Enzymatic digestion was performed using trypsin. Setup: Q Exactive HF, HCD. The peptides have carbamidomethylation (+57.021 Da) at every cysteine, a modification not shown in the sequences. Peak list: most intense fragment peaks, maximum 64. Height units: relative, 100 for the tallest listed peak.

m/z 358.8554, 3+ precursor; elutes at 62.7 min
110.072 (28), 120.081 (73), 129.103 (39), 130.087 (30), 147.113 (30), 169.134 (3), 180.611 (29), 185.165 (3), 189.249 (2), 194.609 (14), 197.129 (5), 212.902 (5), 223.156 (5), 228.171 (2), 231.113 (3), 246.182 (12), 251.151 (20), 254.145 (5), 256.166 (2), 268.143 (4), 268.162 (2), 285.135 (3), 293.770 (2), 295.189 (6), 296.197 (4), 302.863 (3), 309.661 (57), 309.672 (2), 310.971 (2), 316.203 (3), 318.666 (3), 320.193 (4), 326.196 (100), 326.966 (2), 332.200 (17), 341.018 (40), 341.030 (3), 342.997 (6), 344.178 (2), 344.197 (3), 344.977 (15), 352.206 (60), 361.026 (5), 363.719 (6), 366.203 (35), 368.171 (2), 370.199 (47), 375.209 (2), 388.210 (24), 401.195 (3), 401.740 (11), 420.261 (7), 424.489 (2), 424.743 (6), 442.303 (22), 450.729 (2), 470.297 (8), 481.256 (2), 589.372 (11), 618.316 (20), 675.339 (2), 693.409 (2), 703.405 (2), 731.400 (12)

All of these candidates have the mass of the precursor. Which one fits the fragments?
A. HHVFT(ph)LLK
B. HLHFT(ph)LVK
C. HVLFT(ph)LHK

The answer is B. Matches (b and y ions) = 1 for A, 7 for B and 1 for C.

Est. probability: 0.99
Annotation: 110.07 imm H | 120.08 imm F | 129.10 y1-H2O | 130.09 y1-NH3 | 147.11 y1 | 194.61 b3²⁺ | 223.16 a2 | 228.17 y2-H2O | 246.18 y2 | 251.15 b2 | 268.14 b4²⁺ | 285.14 HF internal | 295.19 y5-H3PO4²⁺ | 309.66 b5-H3PO4²⁺ | 326.20 p-H3PO4³⁺ | 344.18 y5²⁺ | 363.72 y6-H3PO4²⁺ | 366.20 b6-H3PO4²⁺ | 370.20 b3-H2O | 388.21 b3 | 420.26 y7-H3PO4²⁺ | 442.30 y4-H3PO4 | 589.37 y5-H3PO4 | 618.32 b5-H3PO4 | 731.40 b6-H3PO4